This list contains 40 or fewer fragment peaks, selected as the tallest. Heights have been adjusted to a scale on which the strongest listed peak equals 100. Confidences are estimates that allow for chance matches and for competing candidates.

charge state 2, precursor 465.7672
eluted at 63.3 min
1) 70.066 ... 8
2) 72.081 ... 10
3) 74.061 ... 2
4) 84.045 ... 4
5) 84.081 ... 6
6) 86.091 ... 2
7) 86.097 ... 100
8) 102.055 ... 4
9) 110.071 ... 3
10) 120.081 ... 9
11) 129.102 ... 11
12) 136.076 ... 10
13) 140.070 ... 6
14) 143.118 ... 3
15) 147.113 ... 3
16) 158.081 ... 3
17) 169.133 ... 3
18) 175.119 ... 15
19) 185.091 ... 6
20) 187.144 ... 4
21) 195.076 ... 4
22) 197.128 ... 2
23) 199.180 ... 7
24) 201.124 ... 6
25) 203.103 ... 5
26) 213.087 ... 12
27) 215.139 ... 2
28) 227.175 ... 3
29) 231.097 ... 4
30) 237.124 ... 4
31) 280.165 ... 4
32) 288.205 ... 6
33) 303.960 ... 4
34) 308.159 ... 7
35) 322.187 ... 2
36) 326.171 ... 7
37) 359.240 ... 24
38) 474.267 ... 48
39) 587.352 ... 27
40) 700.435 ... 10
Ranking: {"ETLLDAIR": "99%"}
PTMs: none
Chemical formula: C40H71N11O14
Precursor error: +1.8 ppm
Intensity explained: 72%
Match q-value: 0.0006
Protein's organism: Mus musculus
Residues whose order the peaks leave open: E1-T2
Marked peaks: y1 (175.119), y2 (288.205), y3 (359.240), y4 (474.267), y5 (587.352), y6 (700.435), b2 (231.097), b2-H2O (213.087), b3-H2O (326.171), a1 (102.055), a2 (203.103), internal TL-CO (187.144), internal TL-H2O (197.128), internal LL-CO (199.180), internal TL (215.139), internal LL (227.175), imm(T) (74.061), imm(E-H2O) (84.045), imm(L/I) (86.097)

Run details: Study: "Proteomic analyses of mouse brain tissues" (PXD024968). Source species: Mus musculus. Cleavage enzyme: trypsin. Fragmentation was carried out by HCD, with Q Exactive HF as the instrument.